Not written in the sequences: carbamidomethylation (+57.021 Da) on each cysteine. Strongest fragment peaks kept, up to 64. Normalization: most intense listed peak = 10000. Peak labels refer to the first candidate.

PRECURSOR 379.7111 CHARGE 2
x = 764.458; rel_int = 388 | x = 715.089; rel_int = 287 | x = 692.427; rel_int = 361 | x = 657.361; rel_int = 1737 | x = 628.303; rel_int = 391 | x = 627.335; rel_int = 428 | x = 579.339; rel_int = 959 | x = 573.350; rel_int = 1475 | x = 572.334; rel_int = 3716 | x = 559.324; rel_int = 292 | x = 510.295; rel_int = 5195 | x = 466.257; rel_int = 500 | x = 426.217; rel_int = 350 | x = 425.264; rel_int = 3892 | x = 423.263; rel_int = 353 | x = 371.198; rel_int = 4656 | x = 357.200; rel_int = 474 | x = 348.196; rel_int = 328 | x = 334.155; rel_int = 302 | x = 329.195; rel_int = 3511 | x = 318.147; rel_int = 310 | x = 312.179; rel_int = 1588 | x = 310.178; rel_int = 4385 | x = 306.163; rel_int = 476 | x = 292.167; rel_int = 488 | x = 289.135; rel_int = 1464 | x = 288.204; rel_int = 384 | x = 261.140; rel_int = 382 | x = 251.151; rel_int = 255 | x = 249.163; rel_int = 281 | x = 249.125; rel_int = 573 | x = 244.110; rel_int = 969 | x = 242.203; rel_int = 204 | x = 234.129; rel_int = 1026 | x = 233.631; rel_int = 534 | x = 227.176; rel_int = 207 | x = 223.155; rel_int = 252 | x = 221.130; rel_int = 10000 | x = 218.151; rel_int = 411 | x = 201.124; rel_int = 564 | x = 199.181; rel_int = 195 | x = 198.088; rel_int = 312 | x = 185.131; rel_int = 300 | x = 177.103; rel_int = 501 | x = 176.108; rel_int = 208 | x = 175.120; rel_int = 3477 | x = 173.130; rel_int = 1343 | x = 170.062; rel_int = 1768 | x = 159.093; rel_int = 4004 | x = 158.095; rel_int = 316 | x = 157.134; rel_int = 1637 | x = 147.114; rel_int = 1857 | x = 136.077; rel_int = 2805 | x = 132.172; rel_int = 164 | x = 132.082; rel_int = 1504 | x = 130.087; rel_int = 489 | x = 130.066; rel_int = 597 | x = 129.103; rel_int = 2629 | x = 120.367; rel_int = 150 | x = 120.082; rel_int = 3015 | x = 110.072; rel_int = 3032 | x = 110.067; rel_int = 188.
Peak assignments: 120.082 immonium F; 129.103 y1-H2O; 130.087 y1-NH3; 136.077 immonium Y; 147.114 y1; 173.130 internal SL-CO; 201.124 internal SL; 221.130 a2; 249.125 b2; 292.167 y2-H2O; 310.178 y2; 318.147 b3-H2O; 348.196 internal FSL; 371.198 p-NH3++; 423.263 y3; 510.295 y4; 657.361 y5
Best hit: TFSLYK (high)
Modified residues: none | Calculated monoisotopic mass: 757.4010 Da | Precursor mass error: +8.7 ppm | Intensity explained: 48% | Bond coverage: 5 of 5 | Order not fixed by the main ion series: none

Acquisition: This one is from Homo sapiens. Protein cleavage by trypsin. The peptide ions were fragmented by HCD.